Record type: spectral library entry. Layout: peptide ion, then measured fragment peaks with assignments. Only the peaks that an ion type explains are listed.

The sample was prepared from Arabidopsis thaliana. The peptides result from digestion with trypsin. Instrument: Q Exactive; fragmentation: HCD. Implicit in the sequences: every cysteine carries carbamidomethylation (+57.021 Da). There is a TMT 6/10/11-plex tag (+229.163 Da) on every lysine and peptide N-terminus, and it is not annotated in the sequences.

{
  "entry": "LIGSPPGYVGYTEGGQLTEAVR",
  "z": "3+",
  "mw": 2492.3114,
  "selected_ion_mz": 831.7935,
  "mz_array": [136.078,155.084,175.121,193.100,203.106,221.095,230.173,231.101,243.112,252.138,274.191,304.133,315.264,322.143,343.259,345.228,415.206,456.344,474.277,513.367,572.402,575.323,582.390,600.401,688.410,851.532,873.492,930.514,986.604,1014.601,1059.560,1160.608,1170.692],
  "intensity_array": [100,4,25,9,5,4,10,5,4,9,4,5,5,3,11,10,4,11,5,11,7,10,19,51,7,21,7,21,6,11,8,7,3],
  "label": ["imm Y","int PG","y1+","int GY-CO","int TE-CO","int GY","cleaved tag","int TE","int GGQ","int PPG","y2+","int GYT-H2O","a1+","int GYT","b1+","y3+","int PPGY","b2+","y4+","b3+","a4+","y5+","b4-H2O+","b4+","y6+","b7+","y8+","y9+","a8+","b8+","y10+","y11+","b10+"]
}
Reliability: 99%

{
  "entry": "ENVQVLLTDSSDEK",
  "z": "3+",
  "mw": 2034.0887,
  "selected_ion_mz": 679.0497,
  "mz_array": [197.132,199.074,199.183,203.070,215.143,217.086,227.178,228.138,230.173,359.217,376.281,473.263,474.260,487.315,505.326,544.340,572.332,620.356,672.401,700.393,707.388,771.466,794.421,799.463,884.543,909.450,912.551,992.494,1010.500,1025.629,1105.571,1123.578],
  "intensity_array": [4,3,4,3,6,6,3,4,44,5,44,28,3,7,39,6,31,26,7,100,21,11,30,90,4,22,39,5,26,4,4,8],
  "label": ["int LT-H2O","int TD-H2O","int LL-CO","int DS","int LT","int TD","int LL","int VQ","cleaved tag","b1+","y1+","b2+","b2+ isotope","y2-H2O+","y2+","a3+","b3+","y3+","a4+","b4+","y4+","a5+","y5+","b5+","a6+","y6+","b6+","y7-H2O+","y7+","b7+","y8-H2O+","y8+"]
}
Reliability: 99%

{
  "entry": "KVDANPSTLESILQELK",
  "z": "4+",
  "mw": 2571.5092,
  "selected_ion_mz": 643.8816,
  "mz_array": [187.144,215.139,230.169,242.148,258.108,364.728,376.274,401.264,436.779,489.358,493.803,542.330,576.835,577.338,577.847,585.843,586.345,600.393,618.400,627.364,627.864,636.370,636.870,683.904,684.405,692.908,693.411,728.448,729.433,746.456,757.431,791.941,792.443,800.943,859.536,986.597],
  "intensity_array": [6,7,36,17,8,12,90,22,6,76,61,6,15,20,14,36,40,5,52,82,100,63,82,18,31,18,33,9,21,45,29,50,97,15,20,25],
  "label": ["int TL-CO","int TL","cleaved tag","int LQ","int QE","y4-H2O++","y1+","b3++","b4++","y2+","b5++","b6++","b7-H2O++","b7-NH3++","b7-NH3++ isotope","b7++","y8-NH3++","y3-H2O+","y3+","b8-H2O++","b8-NH3++","b8++","b8++ isotope","b9-H2O++","b9-NH3++","b9++","y10-NH3++","y4-H2O+","y4-NH3+","y4+","b10++","b11-H2O++","b11-NH3++","b11++","y5+","b5+"]
}
Reliability: 99%

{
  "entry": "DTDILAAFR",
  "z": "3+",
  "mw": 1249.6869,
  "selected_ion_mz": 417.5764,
  "mz_array": [112.089,115.089,120.083,143.084,157.136,158.095,175.121,185.130,191.121,219.116,230.174,256.169,305.166,322.193,345.203,376.204,393.231,394.235,446.254,464.268,561.280,577.348,674.369],
  "intensity_array": [5,14,41,5,7,18,47,6,11,4,8,5,20,11,8,5,23,26,10,45,100,6,13],
  "label": ["imm R-NH3","int AA-CO","imm F","int AA","int LA-CO","y1-NH3+","y1+","int LA","int AF-CO","int AF","cleaved tag","int LAA","y2-NH3+","y2+","b1+","y3-NH3+","y3+","y7-H2O++","b2+","y4+","b3+","y5+","b4+"]
}
Reliability: 99%

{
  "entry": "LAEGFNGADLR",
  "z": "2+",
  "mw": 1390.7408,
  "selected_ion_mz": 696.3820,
  "mz_array": [112.089,120.082,158.095,175.122,230.174,244.096,258.112,271.180,288.207,315.264,343.259,386.208,386.299,403.235,414.298,515.347,531.297,543.341,600.368,628.315,719.438,747.435],
  "intensity_array": [3,5,6,26,36,3,1,7,100,11,17,2,2,1,11,4,36,12,11,3,8,10],
  "label": ["imm R-NH3","imm F","y1-NH3+","y1+","cleaved tag","int GAD","int AEG","y2-NH3+","y2+","a1+","b1+","y3-NH3+","a2+","y3+","b2+","a3+","y5+","b3+","b4+","y6-NH3+","a5+","b5+"]
}
Reliability: 99%